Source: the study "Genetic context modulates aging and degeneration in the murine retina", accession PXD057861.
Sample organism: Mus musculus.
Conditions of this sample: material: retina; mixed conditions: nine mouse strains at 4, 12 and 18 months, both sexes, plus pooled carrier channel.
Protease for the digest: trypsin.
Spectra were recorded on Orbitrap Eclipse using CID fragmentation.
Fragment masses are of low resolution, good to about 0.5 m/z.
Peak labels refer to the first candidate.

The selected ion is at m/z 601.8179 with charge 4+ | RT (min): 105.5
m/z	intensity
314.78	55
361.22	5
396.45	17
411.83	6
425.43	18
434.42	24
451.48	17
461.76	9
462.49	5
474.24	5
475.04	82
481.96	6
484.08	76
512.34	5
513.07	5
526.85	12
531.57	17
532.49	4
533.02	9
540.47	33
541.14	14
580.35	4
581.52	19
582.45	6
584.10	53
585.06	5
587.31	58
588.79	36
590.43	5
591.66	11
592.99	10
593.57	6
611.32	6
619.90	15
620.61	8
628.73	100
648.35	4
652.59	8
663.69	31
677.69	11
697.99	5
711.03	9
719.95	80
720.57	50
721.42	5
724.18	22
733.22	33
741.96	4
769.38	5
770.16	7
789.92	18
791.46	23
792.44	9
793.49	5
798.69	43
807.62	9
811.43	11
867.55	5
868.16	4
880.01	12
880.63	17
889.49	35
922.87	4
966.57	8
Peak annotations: 628.73 (y6); 719.95 (y14^2); 798.69 (b13-H2O^2); 733.22 (b12-H2O^2); 663.69 (y13^2); 791.46 (y7); 581.52 (b2); 396.45 (y7^2); 531.57 (y5); 619.90 (y12^2); 591.66 (y11^2); 792.44 (y7 13C); 807.62 (b13^2); 711.03 (y14-H2O^2); 652.59 (b3); 582.45 (b2 13C); 867.55 (b5); 361.22 (y3); 532.49 (y5 13C)
Assignment: [TMTpro]-LYANTVLSGGTTMYPGIADR
Confidence: about even
Close rivals: [TMTpro]-LYANTVLSGGTTMYPGLADR [about even]
Neutral mass: 2403.242 Da